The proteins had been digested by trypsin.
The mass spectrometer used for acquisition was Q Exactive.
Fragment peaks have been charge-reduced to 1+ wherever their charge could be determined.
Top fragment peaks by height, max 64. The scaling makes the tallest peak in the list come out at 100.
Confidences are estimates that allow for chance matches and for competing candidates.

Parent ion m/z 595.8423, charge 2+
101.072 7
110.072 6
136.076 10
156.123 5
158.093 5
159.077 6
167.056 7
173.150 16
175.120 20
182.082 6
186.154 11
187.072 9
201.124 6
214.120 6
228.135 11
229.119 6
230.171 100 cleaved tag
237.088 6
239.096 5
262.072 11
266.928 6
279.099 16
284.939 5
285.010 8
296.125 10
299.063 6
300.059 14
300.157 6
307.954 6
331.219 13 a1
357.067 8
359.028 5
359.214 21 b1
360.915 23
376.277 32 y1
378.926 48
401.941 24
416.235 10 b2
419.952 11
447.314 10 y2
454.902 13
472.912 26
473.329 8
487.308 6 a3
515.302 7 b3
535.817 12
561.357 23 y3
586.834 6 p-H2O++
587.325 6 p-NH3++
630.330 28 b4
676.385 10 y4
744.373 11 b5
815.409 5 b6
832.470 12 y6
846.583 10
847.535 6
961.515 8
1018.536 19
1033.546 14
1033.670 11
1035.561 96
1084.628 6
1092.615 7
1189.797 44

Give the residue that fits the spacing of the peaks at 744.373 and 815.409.
For a gap of 71.036, the match is alanine (A), with residue mass 71.037.

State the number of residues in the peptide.
The peptide has 7 residues.

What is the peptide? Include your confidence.
[TMT6plex]-EGVDNAK[TMT6plex] (99%)